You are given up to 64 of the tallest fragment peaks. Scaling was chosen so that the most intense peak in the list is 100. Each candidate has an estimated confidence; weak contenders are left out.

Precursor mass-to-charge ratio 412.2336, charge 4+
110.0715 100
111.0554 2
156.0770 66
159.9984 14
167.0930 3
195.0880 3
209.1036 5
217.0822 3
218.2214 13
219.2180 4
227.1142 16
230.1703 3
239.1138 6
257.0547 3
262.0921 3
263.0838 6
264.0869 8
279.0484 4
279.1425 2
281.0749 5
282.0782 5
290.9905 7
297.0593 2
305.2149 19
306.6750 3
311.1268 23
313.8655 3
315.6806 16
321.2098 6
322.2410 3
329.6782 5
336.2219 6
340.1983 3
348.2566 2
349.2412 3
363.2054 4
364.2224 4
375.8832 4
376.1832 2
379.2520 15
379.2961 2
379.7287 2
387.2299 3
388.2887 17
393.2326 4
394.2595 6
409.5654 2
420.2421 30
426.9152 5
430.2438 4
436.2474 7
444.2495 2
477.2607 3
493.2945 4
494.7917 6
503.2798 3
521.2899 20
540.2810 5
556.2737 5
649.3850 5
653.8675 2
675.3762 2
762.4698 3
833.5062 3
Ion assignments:
- y1, 156.0770
- y2, 227.1142
- y3, 340.1983
- y5, 556.2737
- y6^2, 494.7917
- y7^3, 375.8832
- y8^3, 409.5654
- b1, 420.2421
- b2, 521.2899
- b3^2, 329.6782
- b4^3, 364.2224
- b5^3, 393.2326
- b6^2, 653.8675
- b6^3, 436.2474
- y2-H2O, 209.1036
- b2-H2O, 503.2798
- a2, 493.2945
- SE internal, 217.0822
- TH internal, 239.1138
- K(+304.21)SE internal, 649.3850
- K(+304.21)SEI internal, 762.4698
- immonium H, 110.0715
- intact tag, 305.2149
Proposed peptides:
1) (+304.21)-DTHK(+304.21)SEIAH (confidence 0.99)
Formula: C59[13C]14H118N16[15N]4O22; Calculated mass: 1644.9081 Da; Backbone bonds with an ion: 8 of 8; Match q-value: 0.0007; Peptide ends: one end was not made by the enzyme

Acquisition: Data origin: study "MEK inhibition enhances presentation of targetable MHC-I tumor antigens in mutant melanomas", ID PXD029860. Sampled organism(s): Homo sapiens. Recorded for this sample: strain: IPC-298; material: melanoma cells. Protease used: trypsin. The peptide ions were fragmented by HCD; the mass spectrometer was Orbitrap Exploris 480.